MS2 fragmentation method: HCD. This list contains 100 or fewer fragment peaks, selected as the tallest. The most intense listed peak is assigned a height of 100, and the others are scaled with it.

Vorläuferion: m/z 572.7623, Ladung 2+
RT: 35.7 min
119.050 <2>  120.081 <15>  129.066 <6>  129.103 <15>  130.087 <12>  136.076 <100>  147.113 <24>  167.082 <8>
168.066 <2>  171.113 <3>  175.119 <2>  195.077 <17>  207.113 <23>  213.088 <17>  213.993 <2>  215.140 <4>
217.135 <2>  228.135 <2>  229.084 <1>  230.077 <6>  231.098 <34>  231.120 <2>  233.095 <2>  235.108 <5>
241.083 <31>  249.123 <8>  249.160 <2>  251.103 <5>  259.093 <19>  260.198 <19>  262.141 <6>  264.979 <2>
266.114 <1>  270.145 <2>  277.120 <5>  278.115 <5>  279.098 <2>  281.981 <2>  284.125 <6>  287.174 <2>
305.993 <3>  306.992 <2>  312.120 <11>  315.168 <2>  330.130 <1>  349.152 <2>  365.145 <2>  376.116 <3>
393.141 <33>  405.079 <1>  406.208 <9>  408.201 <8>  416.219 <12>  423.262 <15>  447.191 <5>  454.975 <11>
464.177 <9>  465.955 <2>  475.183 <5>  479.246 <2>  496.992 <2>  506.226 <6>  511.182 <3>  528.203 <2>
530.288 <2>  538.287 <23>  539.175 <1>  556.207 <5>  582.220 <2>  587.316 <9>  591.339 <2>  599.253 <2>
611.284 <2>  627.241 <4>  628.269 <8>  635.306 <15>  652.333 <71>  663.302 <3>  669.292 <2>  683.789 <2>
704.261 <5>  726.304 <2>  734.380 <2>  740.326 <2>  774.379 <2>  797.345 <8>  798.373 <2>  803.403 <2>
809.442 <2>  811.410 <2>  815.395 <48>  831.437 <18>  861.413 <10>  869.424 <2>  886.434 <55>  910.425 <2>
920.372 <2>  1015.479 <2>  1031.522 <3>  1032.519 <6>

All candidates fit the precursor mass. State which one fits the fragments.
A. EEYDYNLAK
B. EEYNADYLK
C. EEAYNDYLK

C fits best. b and y ions matched in the spectrum: 4 for A, 7 for B and 11 for C.

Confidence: 99%
Assignments: y1 147.11 | y2 260.20 | y3 423.26 | y4 538.29 | y5 652.33 | y6 815.40 | y6^2 408.20 | y7 886.43 | y8 1015.48 | b2 259.09 | b3 330.13 | y1-18 129.10 | y1-17 130.09 | y5-17 635.31 | y6-17 798.37 | b2-18 241.08 | b3-18 312.12 | b4-18 475.18 | b6-18 704.26 | a2 231.10 | internal AY-28 207.11 | internal ND 230.08 | internal AY 235.11 | internal DY-28 251.10 | internal YN 278.12 | internal DY 279.10 | internal AYN 349.15 | internal YND 393.14 | internal AYND 464.18 | internal NDYL 506.23 | internal YNDY 556.21 | immonium Y 136.08